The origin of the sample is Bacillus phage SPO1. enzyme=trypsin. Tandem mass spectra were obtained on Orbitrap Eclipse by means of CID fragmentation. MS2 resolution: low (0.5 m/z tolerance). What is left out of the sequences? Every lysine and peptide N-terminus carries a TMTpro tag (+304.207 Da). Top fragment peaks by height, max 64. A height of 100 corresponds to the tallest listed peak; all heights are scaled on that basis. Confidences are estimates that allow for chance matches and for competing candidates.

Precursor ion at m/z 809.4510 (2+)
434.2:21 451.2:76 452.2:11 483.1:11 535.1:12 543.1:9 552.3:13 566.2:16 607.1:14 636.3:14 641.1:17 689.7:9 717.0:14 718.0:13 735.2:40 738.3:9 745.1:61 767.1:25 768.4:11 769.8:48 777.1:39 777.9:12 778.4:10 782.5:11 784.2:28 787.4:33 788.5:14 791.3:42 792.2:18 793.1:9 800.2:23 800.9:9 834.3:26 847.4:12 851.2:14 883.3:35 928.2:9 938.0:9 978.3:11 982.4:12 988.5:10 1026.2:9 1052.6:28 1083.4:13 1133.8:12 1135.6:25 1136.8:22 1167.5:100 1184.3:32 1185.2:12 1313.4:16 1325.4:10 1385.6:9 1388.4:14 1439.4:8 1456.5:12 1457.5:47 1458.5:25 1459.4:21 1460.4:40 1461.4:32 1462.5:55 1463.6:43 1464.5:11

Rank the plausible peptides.
ETTVVW[Dioxidation]DK
Certainty: 0.90

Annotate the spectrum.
{"b1 or y1-NH3": 434.2, "y1": 451.2, "y1 M+1": 452.2, "b2": 535.1, "y2": 566.2, "b3": 636.3, "b4": 735.2, "y3": 784.2, "precursor-H2O++": 800.2, "b5": 834.3, "y4": 883.3, "y5": 982.4, "y6": 1083.4, "b7": 1167.5, "y7": 1184.3, "y7 M+1": 1185.2}

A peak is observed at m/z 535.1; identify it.
Assignment for m/z 535.1: b2, i.e. the first 2 residues (ET), charge 1+.

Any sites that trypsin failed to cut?
Missed cleavages: none.

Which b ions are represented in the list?
b2, b3, b4, b5 and b7.